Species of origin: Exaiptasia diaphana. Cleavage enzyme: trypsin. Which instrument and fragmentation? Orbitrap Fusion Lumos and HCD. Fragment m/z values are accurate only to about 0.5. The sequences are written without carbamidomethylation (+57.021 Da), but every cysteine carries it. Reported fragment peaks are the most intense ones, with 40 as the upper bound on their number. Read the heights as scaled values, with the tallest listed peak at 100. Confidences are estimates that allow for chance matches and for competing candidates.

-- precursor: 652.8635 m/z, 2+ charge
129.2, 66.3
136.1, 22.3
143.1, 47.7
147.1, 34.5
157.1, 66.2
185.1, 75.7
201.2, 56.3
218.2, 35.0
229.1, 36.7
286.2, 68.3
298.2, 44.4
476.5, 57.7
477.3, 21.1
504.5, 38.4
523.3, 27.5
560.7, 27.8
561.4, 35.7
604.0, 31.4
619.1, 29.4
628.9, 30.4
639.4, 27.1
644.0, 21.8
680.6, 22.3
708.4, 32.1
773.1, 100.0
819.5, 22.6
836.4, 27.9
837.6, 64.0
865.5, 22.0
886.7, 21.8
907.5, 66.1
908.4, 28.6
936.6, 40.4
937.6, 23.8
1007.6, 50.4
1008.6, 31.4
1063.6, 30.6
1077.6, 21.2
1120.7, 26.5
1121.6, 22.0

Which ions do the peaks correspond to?
129.2 is y1-H2O, 147.1 is y1, 157.1 is a2, 185.1 is b2, 201.2 is y2-NH3, 218.2 is y2, 298.2 is b3, 504.5 is y9(2+), 644.0 is parent-H2O(2+), 865.5 is y7, 936.6 is y8, 937.6 is y8 M+1, 1007.6 is y9, 1008.6 is y9 M+1, 1120.7 is y10, 1121.6 is y10 M+1

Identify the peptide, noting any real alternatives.
ALLAANKEFEAK (confident, 99%)

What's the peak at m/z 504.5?
Identity of m/z 504.5: y9(2+) - the last 9 residues (AANKEFEAK), charge 2+.